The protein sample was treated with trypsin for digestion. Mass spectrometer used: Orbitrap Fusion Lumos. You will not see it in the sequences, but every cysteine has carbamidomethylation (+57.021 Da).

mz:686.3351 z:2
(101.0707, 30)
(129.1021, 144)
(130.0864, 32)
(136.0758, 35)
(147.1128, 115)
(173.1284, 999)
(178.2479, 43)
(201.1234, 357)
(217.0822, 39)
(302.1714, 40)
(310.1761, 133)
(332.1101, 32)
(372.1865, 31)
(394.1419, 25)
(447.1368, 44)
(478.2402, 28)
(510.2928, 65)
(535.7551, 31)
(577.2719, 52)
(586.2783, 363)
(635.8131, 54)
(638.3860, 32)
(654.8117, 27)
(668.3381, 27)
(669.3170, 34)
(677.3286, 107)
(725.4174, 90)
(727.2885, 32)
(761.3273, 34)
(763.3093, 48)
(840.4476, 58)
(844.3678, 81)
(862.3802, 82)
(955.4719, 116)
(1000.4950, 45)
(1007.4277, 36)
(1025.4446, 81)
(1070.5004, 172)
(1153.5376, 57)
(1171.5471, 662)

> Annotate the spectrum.
129.1021 y1-H2O | 130.0864 y1-NH3 | 136.0758 imm(Y) | 147.1128 y1 | 173.1284 a2 | 201.1234 b2 | 217.0822 internal TD | 302.1714 b3 | 310.1761 y2 | 332.1101 internal TDD | 447.1368 internal TDDD | 478.2402 y8 2+ | 510.2928 y4 | 535.7551 y9 2+ | 577.2719 y10-H2O 2+ | 586.2783 y10 2+ | 635.8131 y11 2+ | 638.3860 y5 | 677.3286 parent-H2O 2+ | 725.4174 y6 | 840.4476 y7 | 844.3678 b8-H2O | 862.3802 b8 | 955.4719 y8 | 1070.5004 y9 | 1153.5376 y10-H2O | 1171.5471 y10

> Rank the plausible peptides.
  TVTDDDSKTVYK (very strong)

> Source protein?
Uncharacterized protein (CTM46_08640, A0A2D3LLM4), residues 98 to 109 (other genes whose proteins hold it: 9).

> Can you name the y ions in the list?
y1, y2, y4, y5, y6, y7, y8, y9, y10 and y11.